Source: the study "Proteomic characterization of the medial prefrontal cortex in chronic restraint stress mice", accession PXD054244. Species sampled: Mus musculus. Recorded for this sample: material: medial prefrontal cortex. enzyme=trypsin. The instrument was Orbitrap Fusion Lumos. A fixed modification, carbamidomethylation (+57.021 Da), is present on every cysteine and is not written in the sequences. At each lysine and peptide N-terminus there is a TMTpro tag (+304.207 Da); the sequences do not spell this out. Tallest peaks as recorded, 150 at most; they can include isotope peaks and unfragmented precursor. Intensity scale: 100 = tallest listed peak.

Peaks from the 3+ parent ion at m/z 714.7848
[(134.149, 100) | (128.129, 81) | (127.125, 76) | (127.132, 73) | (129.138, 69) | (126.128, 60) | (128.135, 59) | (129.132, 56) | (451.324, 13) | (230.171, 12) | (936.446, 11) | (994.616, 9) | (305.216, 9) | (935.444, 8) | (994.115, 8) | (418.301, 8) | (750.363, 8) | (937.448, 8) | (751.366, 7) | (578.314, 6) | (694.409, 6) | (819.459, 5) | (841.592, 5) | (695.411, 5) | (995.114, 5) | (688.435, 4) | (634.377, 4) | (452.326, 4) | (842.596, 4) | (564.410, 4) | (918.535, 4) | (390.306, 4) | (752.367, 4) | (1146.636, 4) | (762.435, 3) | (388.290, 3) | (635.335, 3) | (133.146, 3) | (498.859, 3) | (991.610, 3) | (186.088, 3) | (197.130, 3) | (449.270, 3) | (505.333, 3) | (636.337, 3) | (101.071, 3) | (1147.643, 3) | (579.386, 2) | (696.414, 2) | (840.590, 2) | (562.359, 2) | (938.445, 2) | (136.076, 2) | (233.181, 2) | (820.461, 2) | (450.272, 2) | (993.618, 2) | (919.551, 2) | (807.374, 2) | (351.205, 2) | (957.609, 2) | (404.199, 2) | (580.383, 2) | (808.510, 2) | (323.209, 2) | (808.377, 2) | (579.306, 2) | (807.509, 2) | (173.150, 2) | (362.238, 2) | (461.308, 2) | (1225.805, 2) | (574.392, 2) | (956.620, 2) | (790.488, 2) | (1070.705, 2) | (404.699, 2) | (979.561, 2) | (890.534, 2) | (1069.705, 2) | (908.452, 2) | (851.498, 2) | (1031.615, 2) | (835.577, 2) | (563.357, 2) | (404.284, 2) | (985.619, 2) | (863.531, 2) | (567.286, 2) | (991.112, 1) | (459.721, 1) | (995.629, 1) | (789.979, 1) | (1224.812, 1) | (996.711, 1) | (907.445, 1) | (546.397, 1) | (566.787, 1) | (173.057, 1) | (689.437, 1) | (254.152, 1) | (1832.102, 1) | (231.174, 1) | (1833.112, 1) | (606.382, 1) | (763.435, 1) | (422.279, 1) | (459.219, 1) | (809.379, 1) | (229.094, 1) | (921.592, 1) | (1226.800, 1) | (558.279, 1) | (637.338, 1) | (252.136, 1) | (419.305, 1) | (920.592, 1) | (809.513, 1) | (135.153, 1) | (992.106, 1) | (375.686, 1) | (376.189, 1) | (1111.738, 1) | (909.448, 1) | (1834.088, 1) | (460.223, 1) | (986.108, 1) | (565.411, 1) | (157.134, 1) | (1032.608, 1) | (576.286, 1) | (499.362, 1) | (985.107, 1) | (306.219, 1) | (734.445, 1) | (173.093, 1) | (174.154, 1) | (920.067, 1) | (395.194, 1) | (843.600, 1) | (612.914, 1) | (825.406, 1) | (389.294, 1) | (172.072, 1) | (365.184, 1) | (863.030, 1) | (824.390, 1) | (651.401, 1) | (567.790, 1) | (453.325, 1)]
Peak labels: 451.324 is y1; 564.410 is y2; 996.711 is y3; 498.859 is y3^2; 1111.738 is y4; 1224.812 is y5; 612.914 is y5^2; 863.030 is y10^2; 418.301 is b1; 505.333 is b2; 634.377 is b3; 762.435 is b4; 819.459 is b5; 918.535 is b6; 1031.615 is b7; 1146.636 is b8; 789.979 is b9^2; 546.397 is y2-H2O; 390.306 is a1; 606.382 is a3; 734.445 is a4; 890.534 is a6; 101.071 is imm. Q; 305.216 is tag ion; 126.128 is reporter ion; 127.125 is reporter ion; 127.132 is reporter ion; 128.129 is reporter ion; 128.135 is reporter ion; 129.132 is reporter ion; 129.138 is reporter ion; 133.146 is reporter ion; 134.149 is reporter ion; 135.153 is reporter ion; 306.219 is tag ion isotope; 419.305 is b1 isotope; 452.326 is y1 isotope; 453.325 is y1 2nd isotope; 499.362 is y3^2 isotope; 565.411 is y2 isotope; 763.435 is b4 isotope; 790.488 is b9^2 isotope; 820.461 is b5 isotope; 863.531 is y10^2 isotope; 1147.643 is b8 isotope; 1225.805 is y5 isotope; 1226.800 is y5 2nd isotope
Peptide candidates:
- LSEQGVLDKLK (almost certain)
Mods: only the fixed ones | Elemental formula: C78[13C]21H171N17[15N]6O27 | Mass error: +3.9 ppm | Bonds covered: 10 of 10 | Measured neutral mass: 2141.333 Da | Order taken from the database: none
Probable second peptide in the scan: GSEGDGQITAILDQK (3+), giving 449.270 is b2; 578.314 is b3; 579.386 is y2; 635.335 is b4; 694.409 is y3; 750.363 is b5; 935.444 is b7; 991.610 is y6